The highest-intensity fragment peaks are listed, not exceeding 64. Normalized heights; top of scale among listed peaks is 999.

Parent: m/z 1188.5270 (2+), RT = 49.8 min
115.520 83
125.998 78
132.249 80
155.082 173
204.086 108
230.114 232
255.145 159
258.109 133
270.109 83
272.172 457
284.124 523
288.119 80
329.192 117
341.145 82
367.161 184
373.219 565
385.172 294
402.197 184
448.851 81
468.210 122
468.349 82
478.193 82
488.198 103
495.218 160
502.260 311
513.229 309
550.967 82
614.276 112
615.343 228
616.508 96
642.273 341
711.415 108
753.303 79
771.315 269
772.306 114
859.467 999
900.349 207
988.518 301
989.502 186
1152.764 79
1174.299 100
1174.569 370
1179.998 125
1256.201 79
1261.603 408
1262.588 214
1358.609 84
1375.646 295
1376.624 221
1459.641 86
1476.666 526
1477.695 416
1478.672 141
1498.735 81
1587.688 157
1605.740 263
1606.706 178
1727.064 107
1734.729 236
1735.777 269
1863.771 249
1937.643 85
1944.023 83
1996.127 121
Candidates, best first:
1. PGETQEEETNSGEEPFIETPR	confident
Mods: none
Backbone bonds with an ion: 15 of 20
Protein match: Beclin-1 (BECN1, Q14457)
Organism: Homo sapiens
Observed mass: 2375.039 Da
Stretches of unproven order: P1-G2, E8-T9, G12-E13, P15-F16, P20-R21
Peak assignments: y2 272.17, y3 373.22, y4 502.26, y5 615.34, y7 859.47, y8 988.52, y10 1174.57, y11 1261.60, y12 1375.65, y14 1605.74, b2 155.08, b3 284.12, b4 385.17, b5 513.23, b6 642.27, b7 771.32, y2-NH3 255.15, b4-H2O 367.16, b5-H2O 495.22, b7-H2O 753.30, a6 614.28, int(TQ) 230.11, int(QE) 258.11, int(GET-H2O) 270.11, int(GET) 288.12, int(ETQE) 488.20

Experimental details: This sample is of Homo sapiens origin. Recorded for this sample: clinical group: histologically normal; time: adult; material: retina; extract: basic reversed-phase peptide fractionation; method: basic reversed-phase fractionation, LTQ Orbitrap Elite; fraction: 13. Proteolysis was carried out with trypsin. Fragmentation used: HCD.